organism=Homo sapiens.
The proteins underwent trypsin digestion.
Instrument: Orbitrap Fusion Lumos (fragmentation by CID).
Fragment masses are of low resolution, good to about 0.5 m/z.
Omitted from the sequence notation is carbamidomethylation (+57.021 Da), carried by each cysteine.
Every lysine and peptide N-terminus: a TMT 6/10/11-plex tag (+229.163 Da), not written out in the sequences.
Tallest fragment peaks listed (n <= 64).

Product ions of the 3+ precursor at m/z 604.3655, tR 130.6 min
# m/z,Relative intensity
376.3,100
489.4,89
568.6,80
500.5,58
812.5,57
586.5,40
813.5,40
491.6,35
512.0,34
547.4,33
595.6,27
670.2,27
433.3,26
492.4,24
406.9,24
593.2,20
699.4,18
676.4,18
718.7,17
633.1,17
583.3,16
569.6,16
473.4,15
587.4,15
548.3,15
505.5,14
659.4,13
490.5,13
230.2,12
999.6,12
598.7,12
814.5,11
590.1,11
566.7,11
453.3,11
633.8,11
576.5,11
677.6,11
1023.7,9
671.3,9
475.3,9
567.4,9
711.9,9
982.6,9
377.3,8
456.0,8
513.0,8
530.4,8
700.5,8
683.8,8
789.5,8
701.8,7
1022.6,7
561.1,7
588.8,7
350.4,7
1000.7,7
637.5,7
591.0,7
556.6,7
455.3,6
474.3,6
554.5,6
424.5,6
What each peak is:
376.3 y1
433.3 y2
547.4 y3
676.4 y4
789.5 y5
999.6 y7
500.5 y7++
586.5 b3
699.4 b4
812.5 b5
455.3 b6++
1022.6 b7
512.0 b7++
568.6 b8++
633.1 b9++
718.7 b11++
530.4 y3-NH3
659.4 y4-NH3
982.6 y7-NH3
598.7 precursor-H2O+++
377.3 y1 isotope
548.3 y3 isotope
587.4 b3 isotope
700.5 b4 isotope
1000.7 y7 isotope
Call: VPCILPIIENGK, confident
PTMs: only the fixed ones; Precursor error: -2.5 ppm; Intensity explained: 52%; Bonds covered: 9 of 11; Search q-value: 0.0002; Source protein: ERBB receptor feedback inhibitor 1 (ERRFI1, Q9UJM3); Location: 376-387; Organism: Homo sapiens; Observed mass: 1810.075 Da; Order not shown by the fragments: V1-C3